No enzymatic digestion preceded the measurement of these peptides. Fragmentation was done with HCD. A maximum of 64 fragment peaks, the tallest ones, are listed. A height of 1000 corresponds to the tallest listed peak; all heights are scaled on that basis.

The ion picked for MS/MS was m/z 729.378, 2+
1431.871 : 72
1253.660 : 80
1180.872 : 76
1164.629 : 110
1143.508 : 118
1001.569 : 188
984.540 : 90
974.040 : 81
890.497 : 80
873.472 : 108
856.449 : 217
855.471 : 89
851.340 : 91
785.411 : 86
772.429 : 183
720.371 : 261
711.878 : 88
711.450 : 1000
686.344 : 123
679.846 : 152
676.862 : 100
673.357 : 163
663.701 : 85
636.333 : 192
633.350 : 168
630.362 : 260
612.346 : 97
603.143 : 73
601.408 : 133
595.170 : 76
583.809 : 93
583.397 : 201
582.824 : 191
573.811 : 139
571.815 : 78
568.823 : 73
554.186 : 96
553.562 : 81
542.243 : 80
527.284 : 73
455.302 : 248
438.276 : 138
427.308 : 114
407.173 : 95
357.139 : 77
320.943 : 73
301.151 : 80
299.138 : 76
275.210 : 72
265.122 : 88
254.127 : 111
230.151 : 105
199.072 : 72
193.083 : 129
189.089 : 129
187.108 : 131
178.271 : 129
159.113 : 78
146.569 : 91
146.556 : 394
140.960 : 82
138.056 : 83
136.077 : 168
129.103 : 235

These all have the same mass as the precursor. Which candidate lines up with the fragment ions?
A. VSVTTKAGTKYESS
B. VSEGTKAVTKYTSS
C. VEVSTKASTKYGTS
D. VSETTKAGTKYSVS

Answer: B, VSEGTKAVTKYTSS. Matching the b and y ions to the spectrum gives 7 for A, 17 for B, 2 for C and 7 for D.

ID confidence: firm
Peaks accounted for: 136.077 [Y immonium], 159.113 [a2], 187.108 [b2], 193.083 [y2], 571.815 [y11²⁺], 573.811 [b11-H2O²⁺], 582.824 [b11²⁺], 633.350 [b12²⁺], 636.333 [y12²⁺], 673.357 [b7], 676.862 [b13²⁺], 679.846 [y13²⁺], 686.344 [y6], 720.371 [precursor-H2O²⁺], 772.429 [b8], 785.411 [y7], 855.471 [b9-H2O], 856.449 [y8], 873.472 [b9], 984.540 [y9], 1001.569 [b10], 1164.629 [b11], 1253.660 [y12-H2O]